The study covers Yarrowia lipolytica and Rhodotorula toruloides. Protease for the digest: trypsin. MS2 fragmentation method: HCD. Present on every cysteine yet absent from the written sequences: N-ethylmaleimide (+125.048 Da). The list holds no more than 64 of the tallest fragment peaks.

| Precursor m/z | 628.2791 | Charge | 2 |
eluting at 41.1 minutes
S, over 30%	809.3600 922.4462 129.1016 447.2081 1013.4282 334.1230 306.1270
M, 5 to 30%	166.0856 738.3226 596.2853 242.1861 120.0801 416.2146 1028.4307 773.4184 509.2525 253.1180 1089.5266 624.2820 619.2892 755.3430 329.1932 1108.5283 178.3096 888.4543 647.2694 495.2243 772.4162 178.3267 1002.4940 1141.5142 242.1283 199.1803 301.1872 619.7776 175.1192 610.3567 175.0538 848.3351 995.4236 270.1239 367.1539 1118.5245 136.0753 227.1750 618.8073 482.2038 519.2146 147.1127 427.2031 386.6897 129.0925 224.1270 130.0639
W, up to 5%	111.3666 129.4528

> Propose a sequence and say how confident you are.
M[Oxidation]WLANDGNYR (almost certain, 99%)

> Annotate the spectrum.
Imm-Y (136.0753), y1+ (175.1192), b2-CH4SO+ (270.1239), a2+ (306.1270), b2+ (334.1230), b3+ (447.2081), y4+ (509.2525), prec-CH4SO++ (596.2853), prec-H2O++ (619.2892), prec-NH3++ (619.7776), y5+ (624.2820), y6+ (738.3226), y7+ (809.3600), y8+ (922.4462), y9+ (1108.5283)

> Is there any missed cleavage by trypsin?
None present.

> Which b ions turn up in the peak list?
b2 and b3.